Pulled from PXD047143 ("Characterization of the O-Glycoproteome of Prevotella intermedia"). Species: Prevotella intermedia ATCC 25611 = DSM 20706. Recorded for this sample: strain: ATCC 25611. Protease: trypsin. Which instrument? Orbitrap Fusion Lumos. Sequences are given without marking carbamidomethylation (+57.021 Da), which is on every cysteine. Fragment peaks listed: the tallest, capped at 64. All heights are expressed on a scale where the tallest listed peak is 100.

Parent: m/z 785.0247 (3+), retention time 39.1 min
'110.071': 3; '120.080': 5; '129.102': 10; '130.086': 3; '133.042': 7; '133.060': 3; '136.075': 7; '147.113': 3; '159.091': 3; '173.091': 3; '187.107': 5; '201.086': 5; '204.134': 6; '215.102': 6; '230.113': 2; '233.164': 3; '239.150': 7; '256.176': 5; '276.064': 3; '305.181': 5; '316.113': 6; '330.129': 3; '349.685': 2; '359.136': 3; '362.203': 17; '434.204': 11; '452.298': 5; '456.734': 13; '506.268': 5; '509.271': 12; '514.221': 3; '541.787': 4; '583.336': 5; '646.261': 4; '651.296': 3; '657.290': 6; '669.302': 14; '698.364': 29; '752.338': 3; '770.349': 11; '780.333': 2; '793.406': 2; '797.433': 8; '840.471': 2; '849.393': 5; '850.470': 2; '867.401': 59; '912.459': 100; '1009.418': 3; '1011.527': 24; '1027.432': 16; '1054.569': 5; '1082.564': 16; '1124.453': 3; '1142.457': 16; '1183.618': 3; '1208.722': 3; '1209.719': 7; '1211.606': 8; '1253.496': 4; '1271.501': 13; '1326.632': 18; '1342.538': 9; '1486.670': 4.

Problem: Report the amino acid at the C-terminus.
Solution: Lysine [K].

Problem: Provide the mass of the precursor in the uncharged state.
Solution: The calculation (m/z − 1.00728) × 3 returns 2352.052 Da.

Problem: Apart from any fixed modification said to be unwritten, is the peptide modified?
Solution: No modifications to list.

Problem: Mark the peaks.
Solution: 147.113 -> y1 +K | 204.134 -> y2 +G | 305.181 -> y3 +T | 362.203 -> y4 +G | 509.271 -> y5 +F | 669.302 -> y6 +C | 770.349 -> y7 +T | 867.401 -> y8 +P | 434.204 -> y8^2 | 1027.432 -> y9 +C | 514.221 -> y9^2 | 1142.457 -> y10 +D | 1271.501 -> y11 +E | 1342.538 -> y12 +A | 256.176 -> b2 +VR | 452.298 -> b4 +PV | 583.336 -> b5 +M | 698.364 -> b6 +D | 349.685 -> b6^2 | 797.433 -> b7 +V | 912.459 -> b8 +D | 456.734 -> b8^2 | 1011.527 -> b9 +V | 506.268 -> b9^2 | 1082.564 -> b10 +A | 541.787 -> b10^2 | 1211.606 -> b11 +E | 1326.632 -> b12 +D | 1486.670 -> b13 +C | 129.102 -> y1-H2O | 130.086 -> y1-NH3 | 187.107 -> y2-NH3 | 173.091 -> y4-NH3^2 | 651.296 -> y6-H2O | 752.338 -> y7-H2O | 849.393 -> y8-H2O | 1009.418 -> y9-H2O | 1124.453 -> y10-H2O | 1253.496 -> y11-H2O | 239.150 -> b2-NH3 | 120.080 -> b2-NH3^2 | 1054.569 -> a10 | 1183.618 -> a11 | 201.086 -> int(AE) | 215.102 -> int(DV) | 276.064 -> int(DC) | 316.113 -> int(AED) | 330.129 -> int(DVD) | 359.136 -> int(CPT) | 657.290 -> int(PVMDVD) | 133.042 -> imm(C(cam))

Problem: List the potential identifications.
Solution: VRPVMDVDVAEDCPTCFGTGK
Assignment confidence: 0.99

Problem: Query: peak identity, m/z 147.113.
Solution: Peak at m/z 147.113, assigned y1: the last residue (K), charge 1+.

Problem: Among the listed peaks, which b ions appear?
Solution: b2, b4, b5, b6, b7, b8, b9, b10, b11, b12 and b13.

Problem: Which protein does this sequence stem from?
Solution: Ribonuclease E/G (CTM59_01090, A0A2M8TLG5), residues 413 to 433; it is shared, with other genes numbering 7.